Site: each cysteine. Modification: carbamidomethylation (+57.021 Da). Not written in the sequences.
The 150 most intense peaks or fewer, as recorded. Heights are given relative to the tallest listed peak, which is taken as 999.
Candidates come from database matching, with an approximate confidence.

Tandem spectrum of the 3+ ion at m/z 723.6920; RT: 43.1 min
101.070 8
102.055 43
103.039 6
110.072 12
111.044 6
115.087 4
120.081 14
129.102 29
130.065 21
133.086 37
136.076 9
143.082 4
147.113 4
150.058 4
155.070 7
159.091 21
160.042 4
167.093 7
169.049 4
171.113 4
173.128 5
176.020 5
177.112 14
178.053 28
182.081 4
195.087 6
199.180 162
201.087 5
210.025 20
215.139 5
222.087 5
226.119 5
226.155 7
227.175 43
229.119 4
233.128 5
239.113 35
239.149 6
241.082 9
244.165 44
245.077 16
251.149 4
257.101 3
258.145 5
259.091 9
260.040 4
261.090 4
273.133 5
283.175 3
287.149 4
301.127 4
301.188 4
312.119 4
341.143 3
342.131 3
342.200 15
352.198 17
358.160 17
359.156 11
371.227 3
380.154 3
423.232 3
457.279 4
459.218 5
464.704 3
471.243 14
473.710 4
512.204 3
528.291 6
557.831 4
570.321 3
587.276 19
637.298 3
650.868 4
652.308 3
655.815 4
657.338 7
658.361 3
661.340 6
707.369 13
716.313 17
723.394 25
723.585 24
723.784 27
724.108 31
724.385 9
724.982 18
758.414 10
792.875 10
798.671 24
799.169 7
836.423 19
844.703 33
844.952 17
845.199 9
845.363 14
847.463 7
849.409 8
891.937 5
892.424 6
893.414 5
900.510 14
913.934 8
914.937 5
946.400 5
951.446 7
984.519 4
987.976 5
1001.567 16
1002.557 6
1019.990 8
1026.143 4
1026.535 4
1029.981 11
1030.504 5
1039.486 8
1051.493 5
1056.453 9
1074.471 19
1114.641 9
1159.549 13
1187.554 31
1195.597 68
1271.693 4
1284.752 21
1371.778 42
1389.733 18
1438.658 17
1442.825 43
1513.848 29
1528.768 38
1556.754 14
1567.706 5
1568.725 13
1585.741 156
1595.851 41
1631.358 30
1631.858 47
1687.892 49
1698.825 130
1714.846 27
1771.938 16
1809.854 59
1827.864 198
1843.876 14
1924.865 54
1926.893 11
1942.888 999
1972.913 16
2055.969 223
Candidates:
- IIDELFQDRFFTREPQD [confident, 99%]
Mods: none | Calculated monoisotopic mass: 2168.0538 Da | Precursor error: +0.2 ppm | Bonds covered: 9 of 16 | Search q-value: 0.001 | Taxon: Homo sapiens | Neutral mass: 2168.054 Da
Peaks accounted for:
* 101.070 = Imm-Q
* 102.055 = Imm-E
* 120.081 = Imm-F
* 199.180 = a2
* 226.119 = internal-PQ
* 227.175 = b2
* 229.119 = internal-ID
* 245.077 = y2-NH3
* 341.143 = y3-H2O
* 342.131 = y3-NH3
* 342.200 = b3
* 358.160 = internal-IDE
* 359.156 = y3
* 471.243 = b4
* 655.815 = y10²⁺
* 1039.486 = y8
* 1438.658 = y11
* 1568.725 = y12-NH3
* 1585.741 = y12
* 1698.825 = y13
* 1809.854 = y14-H2O
* 1827.864 = y14
* 1924.865 = y15-H2O
* 1942.888 = y15
* 2055.969 = y16

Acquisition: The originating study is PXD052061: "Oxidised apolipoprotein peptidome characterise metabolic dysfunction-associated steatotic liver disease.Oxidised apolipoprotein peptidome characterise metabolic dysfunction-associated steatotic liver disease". This sample is of Homo sapiens origin. The sample: material: serum. No protease step here; the peptides were measured undigested. What were the spectra measured on? Q Exactive.